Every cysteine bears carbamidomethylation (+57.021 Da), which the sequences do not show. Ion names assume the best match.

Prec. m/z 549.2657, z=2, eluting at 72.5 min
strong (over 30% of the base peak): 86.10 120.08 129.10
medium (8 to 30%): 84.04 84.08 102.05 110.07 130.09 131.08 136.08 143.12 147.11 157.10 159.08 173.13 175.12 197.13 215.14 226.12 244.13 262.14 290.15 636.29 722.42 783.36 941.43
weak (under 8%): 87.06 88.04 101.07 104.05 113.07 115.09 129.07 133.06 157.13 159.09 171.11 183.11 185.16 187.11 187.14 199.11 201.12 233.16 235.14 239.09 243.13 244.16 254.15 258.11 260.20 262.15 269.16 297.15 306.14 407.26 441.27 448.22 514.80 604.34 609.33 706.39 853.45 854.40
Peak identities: 84.08 -> Imm-K-NH3, 88.04 -> Imm-D, 120.08 -> Imm-F, 129.10 -> a2+, 130.09 -> y1-NH3+, 131.08 -> int(SA-CO), 147.11 -> y1+, 157.10 -> b2+, 159.08 -> int(SA), 159.09 -> Imm-W, 187.11 -> int(VS), 226.12 -> b3-H2O+, 244.13 -> b3+, 262.14 -> y2+, 297.15 -> b4-H2O+, 306.14 -> int(SAF), 448.22 -> y3+, 636.29 -> y5+, 783.36 -> y6+, 854.40 -> y7+, 941.43 -> y8+
Interpretation: GVSAFSTWDK, high
Chemical formula: C50H72N12O16
Error: -1.9 ppm
Explained intensity: 53%
Cleavages seen: 7 of 9
Source protein: Transcription elongation regulator 1 (TCERG1, A0A671VSI0)
Precursor neutral mass: 1096.517 Da
Order taken from the database: G1-V2, S6-T7

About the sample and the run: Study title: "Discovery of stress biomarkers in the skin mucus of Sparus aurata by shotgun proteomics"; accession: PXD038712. The specimen is from Sparus aurata. Recorded for this sample: material: skin mucus; treatment: hypoxia. Cleavage enzyme: trypsin. These spectra were measured on Q Exactive.